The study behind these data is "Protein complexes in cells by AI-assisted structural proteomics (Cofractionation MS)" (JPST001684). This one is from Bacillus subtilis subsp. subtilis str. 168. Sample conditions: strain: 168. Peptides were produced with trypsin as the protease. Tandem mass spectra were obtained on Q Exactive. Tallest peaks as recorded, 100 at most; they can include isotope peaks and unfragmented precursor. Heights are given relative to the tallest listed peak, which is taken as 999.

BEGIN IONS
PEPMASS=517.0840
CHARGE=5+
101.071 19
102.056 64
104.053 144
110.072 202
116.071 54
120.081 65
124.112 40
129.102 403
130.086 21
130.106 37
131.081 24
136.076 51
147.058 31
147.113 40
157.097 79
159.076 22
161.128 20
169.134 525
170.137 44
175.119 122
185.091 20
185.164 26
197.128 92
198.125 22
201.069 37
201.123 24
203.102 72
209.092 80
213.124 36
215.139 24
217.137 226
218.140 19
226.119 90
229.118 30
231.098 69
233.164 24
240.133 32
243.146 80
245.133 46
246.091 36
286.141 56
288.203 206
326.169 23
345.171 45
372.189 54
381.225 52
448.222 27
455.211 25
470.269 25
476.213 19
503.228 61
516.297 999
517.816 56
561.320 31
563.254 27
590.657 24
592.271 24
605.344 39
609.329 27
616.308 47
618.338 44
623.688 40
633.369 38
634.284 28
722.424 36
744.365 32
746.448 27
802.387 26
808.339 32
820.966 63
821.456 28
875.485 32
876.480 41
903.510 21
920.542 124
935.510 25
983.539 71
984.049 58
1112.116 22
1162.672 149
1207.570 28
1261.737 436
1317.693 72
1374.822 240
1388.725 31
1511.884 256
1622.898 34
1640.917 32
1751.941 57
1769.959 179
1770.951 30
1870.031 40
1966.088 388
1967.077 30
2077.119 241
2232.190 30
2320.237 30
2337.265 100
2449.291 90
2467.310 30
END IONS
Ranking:
1) LMNKEPVEEHIVELPHRIELR, 0.99
PTMs: none
Theoretical neutral mass: 2580.3846 Da
Cleavages seen: 13 of 20
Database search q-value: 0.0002
Protein: Catabolite control protein A (ccpA, P25144)
Residues: 309-329
Order not fixed by the main ion series: L1-M2, K4-E5, E13-L14, P15-E19
What each peak is: E immonium 102.056; M immonium 104.053; H immonium 110.072; internal PV-CO 169.134; internal PV-CO+i 170.137; y1 175.119; internal PV 197.128; internal VE-CO 201.123; a2 217.137; a2+i 218.140; internal VE 229.118; internal NK 243.146; b2 245.133; internal MN 246.091; y2 288.203; internal EPV 326.169; internal NKE 372.189; internal EPVE 455.211; internal MNKE 503.228; y14³⁺ 590.657; internal PVEEH 592.271; b5 616.308; y15³⁺ 623.688; y13²⁺ 820.966; y14-H2O²⁺ 876.480; y7-NH3 903.510; y7 920.542; y16²⁺ 983.539; y16²⁺+i 984.049; y18²⁺ 1112.116; y9 1162.672; b10 1207.570; y10 1261.737; y11 1374.822; y12 1511.884; y13-H2O 1622.898; y13 1640.917; y14-H2O 1751.941; y14 1769.959; y14+i 1770.951; y16 1966.088; y16+i 1967.077; y17-H2O 2077.119; y19-NH3 2320.237; y19 2337.265